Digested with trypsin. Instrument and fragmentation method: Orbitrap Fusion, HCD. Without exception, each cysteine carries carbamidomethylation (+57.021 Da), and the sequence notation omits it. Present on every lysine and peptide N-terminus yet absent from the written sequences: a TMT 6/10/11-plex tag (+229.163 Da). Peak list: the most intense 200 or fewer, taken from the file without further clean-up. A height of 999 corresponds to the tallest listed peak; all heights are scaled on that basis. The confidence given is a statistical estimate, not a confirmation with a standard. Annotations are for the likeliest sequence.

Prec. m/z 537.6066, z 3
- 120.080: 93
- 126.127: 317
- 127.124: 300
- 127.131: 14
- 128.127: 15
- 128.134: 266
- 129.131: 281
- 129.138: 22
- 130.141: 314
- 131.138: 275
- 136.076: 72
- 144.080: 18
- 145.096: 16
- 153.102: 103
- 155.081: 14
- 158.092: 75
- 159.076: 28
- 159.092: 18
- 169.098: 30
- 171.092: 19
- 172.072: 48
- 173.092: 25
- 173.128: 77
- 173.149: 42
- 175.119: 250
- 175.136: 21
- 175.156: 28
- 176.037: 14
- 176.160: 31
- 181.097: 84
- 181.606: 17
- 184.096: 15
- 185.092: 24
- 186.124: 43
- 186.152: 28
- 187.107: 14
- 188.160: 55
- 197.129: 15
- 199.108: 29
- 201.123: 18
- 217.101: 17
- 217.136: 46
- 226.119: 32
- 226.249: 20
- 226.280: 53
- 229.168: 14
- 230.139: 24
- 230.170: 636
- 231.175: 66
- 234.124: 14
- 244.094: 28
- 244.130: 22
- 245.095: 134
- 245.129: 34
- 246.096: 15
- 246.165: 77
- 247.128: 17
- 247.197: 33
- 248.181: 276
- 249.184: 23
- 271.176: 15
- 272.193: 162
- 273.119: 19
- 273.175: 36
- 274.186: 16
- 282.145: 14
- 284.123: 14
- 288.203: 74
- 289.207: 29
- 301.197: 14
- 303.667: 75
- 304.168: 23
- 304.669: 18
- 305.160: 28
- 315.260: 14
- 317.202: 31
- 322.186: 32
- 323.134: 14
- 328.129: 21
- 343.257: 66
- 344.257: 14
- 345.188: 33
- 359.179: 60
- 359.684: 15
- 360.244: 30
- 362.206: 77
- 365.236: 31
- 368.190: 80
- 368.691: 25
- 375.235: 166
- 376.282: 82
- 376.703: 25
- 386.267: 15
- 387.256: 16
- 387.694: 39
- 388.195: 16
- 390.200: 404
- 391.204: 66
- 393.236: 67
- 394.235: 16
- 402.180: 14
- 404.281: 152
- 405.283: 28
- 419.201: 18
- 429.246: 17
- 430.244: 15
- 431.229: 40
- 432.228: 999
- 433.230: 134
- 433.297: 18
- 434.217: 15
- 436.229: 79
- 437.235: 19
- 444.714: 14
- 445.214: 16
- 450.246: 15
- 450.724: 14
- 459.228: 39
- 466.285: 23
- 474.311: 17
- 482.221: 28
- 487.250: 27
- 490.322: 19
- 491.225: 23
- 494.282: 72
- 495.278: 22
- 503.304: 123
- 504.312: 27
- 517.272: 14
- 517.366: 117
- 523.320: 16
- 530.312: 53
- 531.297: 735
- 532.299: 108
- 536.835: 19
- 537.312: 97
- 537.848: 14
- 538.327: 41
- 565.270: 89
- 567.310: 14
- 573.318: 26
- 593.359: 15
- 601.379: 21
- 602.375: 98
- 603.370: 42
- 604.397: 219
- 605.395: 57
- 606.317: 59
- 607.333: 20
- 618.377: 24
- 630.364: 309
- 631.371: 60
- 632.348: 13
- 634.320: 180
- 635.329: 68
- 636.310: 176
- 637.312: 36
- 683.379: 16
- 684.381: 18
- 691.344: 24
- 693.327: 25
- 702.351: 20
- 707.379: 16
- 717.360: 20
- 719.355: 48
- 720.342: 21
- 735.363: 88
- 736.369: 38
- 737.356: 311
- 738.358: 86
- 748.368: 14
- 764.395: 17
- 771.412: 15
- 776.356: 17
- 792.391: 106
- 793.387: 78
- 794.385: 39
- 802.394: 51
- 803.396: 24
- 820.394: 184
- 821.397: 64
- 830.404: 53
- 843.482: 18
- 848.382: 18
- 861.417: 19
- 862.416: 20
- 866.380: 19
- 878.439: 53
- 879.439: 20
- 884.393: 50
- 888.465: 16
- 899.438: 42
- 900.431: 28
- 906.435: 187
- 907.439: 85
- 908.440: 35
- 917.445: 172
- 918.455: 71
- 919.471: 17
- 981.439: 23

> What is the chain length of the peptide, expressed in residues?
A total of 12 residues.

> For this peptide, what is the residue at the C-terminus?
Arginine, i.e. R.

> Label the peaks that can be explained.
y1 +R at 175.119; y2 +F at 322.186; y3 +N at 436.229; y4 +E at 565.270; y5 +A at 636.310; y6 +T at 737.356; y7 +M[Oxidation] at 884.393; y8 +P at 981.439; y8 2+ at 491.225; b1 +S at 317.202; b2 +D at 432.228; b3 +V at 531.297; b4 +V at 630.364; y1-NH3 at 158.092; y2-NH3 at 305.160; y3-NH3 at 419.201; y7-CH4SO at 820.394; y7-H2O at 866.380; y8-CH4SO at 917.445; y8-CH4SO 2+ at 459.228; y8-H2O 2+ at 482.221; a3 at 503.304; int VPM[Oxidation]T at 445.214; imm F at 120.080; cleaved tag at 230.170; tag reporter at 126.127; tag reporter at 127.124; tag reporter at 127.131; tag reporter at 128.127; tag reporter at 128.134; tag reporter at 129.131; tag reporter at 129.138; tag reporter at 130.141; tag reporter at 131.138; cleaved tag 13C at 231.175; b2 13C at 433.230; y3 13C at 437.235; a3 13C at 504.312; b3 13C at 532.299; b4 13C at 631.371; y5 13C at 637.312; y6 13C at 738.358; y7-CH4SO 13C at 821.397; y8-CH4SO 13C at 918.455

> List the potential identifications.
SDVVPM[Oxidation]TAENFR
Probability: 99%

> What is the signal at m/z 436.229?
Assignment for m/z 436.229: y3, i.e. the last 3 residues (NFR), charge 1+.

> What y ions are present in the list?
y1, y2, y3, y4, y5, y6, y7 and y8.